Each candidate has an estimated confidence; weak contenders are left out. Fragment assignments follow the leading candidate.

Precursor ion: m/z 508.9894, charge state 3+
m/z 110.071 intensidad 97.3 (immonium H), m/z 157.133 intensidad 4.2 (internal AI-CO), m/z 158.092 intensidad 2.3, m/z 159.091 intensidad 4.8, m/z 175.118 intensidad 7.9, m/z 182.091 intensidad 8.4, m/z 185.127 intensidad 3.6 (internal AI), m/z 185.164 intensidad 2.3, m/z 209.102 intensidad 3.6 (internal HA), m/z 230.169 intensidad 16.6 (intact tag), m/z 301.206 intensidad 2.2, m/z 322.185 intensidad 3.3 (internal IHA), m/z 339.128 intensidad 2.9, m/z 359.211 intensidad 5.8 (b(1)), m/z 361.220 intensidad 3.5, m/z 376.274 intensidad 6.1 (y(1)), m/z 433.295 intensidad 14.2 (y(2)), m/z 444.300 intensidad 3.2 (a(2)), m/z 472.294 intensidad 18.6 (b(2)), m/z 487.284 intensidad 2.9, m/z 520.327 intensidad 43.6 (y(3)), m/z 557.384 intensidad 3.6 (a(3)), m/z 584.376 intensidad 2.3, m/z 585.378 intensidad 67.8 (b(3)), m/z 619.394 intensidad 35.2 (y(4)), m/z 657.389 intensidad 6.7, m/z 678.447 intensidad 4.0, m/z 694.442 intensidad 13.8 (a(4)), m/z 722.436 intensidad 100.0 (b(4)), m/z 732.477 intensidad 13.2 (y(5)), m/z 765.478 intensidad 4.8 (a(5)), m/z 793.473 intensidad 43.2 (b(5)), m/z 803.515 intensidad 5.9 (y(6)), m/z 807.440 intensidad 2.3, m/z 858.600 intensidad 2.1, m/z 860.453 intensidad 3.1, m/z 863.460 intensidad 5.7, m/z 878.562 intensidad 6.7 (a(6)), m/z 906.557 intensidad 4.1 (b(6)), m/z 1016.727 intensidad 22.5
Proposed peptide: [TMT6plex]-EIIHAIVSGK[TMT6plex]
Conf.: secure
PTMs: a TMT 6/10/11-plex tag on the N-terminus and a TMT 6/10/11-plex tag on K10
Chemical formula: C64[13C]8H123N15[15N]2O18
Mass error: +1.5 ppm
Cleavages seen: 9 of 9
Taxon: Nematostella vectensis
Measured neutral mass: 1523.946 Da
Residues whose order the peaks leave open: none

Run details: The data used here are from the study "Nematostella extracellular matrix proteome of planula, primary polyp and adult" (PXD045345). The sample comes from Nematostella vectensis. Digest: trypsin. Spectra from Q Exactive.